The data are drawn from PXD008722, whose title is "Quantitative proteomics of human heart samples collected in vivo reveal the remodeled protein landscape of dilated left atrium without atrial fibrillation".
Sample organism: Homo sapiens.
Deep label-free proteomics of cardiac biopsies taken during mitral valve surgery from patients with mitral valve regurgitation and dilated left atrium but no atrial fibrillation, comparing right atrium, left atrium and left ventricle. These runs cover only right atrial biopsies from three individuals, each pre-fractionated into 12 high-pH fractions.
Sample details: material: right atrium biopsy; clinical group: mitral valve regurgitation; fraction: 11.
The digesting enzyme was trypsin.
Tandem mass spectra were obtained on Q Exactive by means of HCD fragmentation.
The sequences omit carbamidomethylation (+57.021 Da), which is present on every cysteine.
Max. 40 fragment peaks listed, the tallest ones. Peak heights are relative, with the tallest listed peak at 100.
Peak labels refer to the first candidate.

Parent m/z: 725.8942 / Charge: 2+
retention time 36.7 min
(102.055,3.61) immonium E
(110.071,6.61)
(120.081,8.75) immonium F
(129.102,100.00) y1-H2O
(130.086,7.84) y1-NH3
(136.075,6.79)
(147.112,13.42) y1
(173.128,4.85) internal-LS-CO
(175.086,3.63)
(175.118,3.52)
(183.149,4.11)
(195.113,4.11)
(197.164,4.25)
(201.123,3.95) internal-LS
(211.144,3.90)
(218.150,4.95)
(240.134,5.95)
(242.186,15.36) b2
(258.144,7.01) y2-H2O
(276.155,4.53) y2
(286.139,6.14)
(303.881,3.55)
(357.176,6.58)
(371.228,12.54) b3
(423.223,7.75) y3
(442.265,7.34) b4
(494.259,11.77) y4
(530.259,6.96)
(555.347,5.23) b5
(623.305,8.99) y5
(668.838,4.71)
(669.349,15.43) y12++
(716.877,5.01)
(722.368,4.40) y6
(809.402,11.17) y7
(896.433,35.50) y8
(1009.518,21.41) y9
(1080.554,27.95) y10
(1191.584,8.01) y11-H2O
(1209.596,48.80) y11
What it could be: {"LKEALSSVEAFEK": "99%"}
Mods: none
Precursor error: +1.6 ppm
Explained intensity: 83%
Bond coverage: 12 of 12
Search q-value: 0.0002
Protein: Trafficking protein particle complex subunit 10 (TRAPPC10, P48553)
Organism: Homo sapiens
Observed mass: 1449.774 Da
Residues the ladder does not order: none